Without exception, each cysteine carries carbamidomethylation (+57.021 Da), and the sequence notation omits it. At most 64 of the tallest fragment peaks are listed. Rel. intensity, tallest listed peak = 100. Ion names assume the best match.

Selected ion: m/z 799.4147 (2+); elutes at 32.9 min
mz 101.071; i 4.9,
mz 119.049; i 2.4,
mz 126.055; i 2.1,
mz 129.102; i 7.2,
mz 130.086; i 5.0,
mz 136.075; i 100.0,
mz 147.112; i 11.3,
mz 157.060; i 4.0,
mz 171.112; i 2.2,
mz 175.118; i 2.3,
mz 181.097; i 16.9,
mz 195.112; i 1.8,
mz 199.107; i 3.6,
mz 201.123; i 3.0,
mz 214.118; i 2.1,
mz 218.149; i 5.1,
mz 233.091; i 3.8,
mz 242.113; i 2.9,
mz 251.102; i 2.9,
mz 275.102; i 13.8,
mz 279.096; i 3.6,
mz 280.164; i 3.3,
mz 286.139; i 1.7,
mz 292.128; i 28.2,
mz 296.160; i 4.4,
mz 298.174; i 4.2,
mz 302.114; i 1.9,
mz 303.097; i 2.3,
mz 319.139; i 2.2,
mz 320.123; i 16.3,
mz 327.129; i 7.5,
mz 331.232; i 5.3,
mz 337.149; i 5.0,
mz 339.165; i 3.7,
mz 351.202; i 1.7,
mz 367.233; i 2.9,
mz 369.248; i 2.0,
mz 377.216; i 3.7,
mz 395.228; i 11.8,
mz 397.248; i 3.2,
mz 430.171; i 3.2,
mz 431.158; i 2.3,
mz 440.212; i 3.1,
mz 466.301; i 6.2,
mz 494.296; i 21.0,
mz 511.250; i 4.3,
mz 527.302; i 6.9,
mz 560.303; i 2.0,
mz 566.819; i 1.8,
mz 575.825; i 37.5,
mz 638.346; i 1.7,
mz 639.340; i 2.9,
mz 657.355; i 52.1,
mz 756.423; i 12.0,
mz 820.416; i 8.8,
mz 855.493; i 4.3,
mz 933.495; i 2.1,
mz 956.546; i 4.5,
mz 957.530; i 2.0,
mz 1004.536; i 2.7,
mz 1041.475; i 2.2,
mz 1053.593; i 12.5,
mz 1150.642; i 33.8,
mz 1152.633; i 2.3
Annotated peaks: y1 +K = 147.112, y2 +A = 218.149, y3 +L = 331.232, y6 +GGD = 560.303, y7 +P = 657.355, y8 +V = 756.423, y9 +V = 855.493, y10 +T = 956.546, y11 +P = 1053.593, y11^2+ = 527.302, y12 +P = 1150.642, y12^2+ = 575.825, b1 +(+42.01)-N = 157.060, b2 +Y = 320.123, y1-H2O = 129.102, y1-NH3 = 130.086, y2-NH3 = 201.123, y7-H2O = 639.340, y12-H2O^2+ = 566.819, b2-H2O = 302.114, b2-NH3 = 303.097, b3-H2O = 430.171, b3-NH3 = 431.158, a2 = 292.128, internal PT-CO = 171.112, internal PT-H2O = 181.097, internal PP = 195.112, internal PT = 199.107, internal PTV-H2O = 280.164, internal GDL = 286.139, internal PPT = 296.160, internal PTV = 298.174, internal PGGD = 327.129, internal PPTV = 395.228, internal PGGDL = 440.212, internal PPTVV = 494.296, internal PGGDLA = 511.250, immonium Q = 101.071, immonium Y = 136.075
ID: (+42.01)-NYQPPTVVPGGDLAK
ID confidence: almost certain, 99%
Calculated monoisotopic mass: 1596.8148 Da
Precursor mass error: +0.0 ppm
Backbone bonds with an ion: 12 of 14

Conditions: This sample is of Homo sapiens origin. Recorded for this sample: run type: fraction series; material: post-mortem brain tissue; clinical group: dementia; fraction: ERLIC fraction 11. Fragmentation was done with HCD.